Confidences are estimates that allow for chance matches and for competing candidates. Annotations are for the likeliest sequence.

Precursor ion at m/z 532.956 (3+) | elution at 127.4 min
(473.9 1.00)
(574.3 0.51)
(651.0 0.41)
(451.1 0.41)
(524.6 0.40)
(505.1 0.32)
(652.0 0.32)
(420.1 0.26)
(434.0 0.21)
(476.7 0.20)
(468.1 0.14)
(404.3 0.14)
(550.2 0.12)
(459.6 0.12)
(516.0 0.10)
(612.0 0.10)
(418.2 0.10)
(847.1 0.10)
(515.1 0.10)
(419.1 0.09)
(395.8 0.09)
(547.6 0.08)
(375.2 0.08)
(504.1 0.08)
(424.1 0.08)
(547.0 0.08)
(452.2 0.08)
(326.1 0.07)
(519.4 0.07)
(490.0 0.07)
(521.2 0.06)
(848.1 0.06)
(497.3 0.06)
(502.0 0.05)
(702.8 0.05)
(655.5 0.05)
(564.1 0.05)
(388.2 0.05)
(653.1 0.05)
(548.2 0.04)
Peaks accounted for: [(326.1, "y(5)^2"), (375.2, "y(3)"), (404.3, "y(7)^2"), (418.2, "b(1)"), (424.1, "b(6)^2"), (459.6, "y(8)-18^2"), (473.9, "b(7)^2"), (497.3, "y(9)^2"), (504.1, "y(4)"), (547.6, "b(8)^2"), (612.0, "b(9)^2"), (651.0, "y(5)"), (702.8, "b(11)-18^2")]
Peptide: [TMTpro]-LEGGEGVFESIR [0.99]
Calculated monoisotopic mass: 1595.8480 Da | Bond coverage: 7 of 11 | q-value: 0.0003 | Precursor neutral mass: 1595.846 Da | Stretches of unproven order: E2-G3, G4-E5, S10-R12

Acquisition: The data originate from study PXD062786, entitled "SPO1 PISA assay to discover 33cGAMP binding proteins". Species of origin: Bacillus phage SPO1. The sample: material: phage-infected cell lysate; extract: soluble protein after heat treatment (PISA); multiplexed conditions: buffer control, 3′3′-cGAMP 200 µM, 3′3′-cGG 200 µM; heat gradient 48–58 °C. Peptides were produced with trypsin as the protease. Instrument used: Orbitrap Eclipse. Fragmentation used: CID. Fragments were measured at unit resolution, so match them within 0.5 m/z.